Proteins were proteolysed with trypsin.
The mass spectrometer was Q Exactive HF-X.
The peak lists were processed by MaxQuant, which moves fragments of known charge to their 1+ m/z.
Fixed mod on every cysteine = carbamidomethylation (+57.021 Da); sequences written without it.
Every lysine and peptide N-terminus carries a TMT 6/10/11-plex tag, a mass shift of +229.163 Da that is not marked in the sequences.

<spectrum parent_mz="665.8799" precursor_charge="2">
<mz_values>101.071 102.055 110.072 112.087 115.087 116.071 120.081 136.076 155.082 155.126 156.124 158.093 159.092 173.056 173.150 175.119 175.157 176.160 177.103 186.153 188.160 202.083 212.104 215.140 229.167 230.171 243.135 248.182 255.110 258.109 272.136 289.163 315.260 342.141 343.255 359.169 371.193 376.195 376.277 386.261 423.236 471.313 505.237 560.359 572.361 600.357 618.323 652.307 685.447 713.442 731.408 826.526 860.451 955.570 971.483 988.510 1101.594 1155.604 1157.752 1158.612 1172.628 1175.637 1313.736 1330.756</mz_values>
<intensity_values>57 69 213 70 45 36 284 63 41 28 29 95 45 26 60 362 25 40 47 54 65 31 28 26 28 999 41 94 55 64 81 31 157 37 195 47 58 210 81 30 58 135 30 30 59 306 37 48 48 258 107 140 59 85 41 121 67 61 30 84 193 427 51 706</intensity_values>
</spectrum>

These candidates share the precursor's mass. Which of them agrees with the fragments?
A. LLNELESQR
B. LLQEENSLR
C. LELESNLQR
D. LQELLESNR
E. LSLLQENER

D = LQELLESNR.

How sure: 0.99
Peak identities: 101.071 [imm(Q)]; 102.055 [imm(E)]; 112.087 [imm(R-NH3)]; 158.093 [y1-NH3]; 175.119 [y1]; 230.171 [cleaved tag]; 272.136 [y2-NH3]; 289.163 [y2]; 315.260 [a1]; 343.255 [b1]; 359.169 [y3-NH3]; 371.193 [QEL internal]; 376.195 [y3]; 471.313 [b2]; 505.237 [y4]; 572.361 [a3]; 600.357 [b3]; 618.323 [y5]; 685.447 [a4]; 713.442 [b4]; 731.408 [y6]; 826.526 [b5]; 860.451 [y7]; 955.570 [b6]; 971.483 [y8-NH3]; 988.510 [y8]; 1330.756 [prec]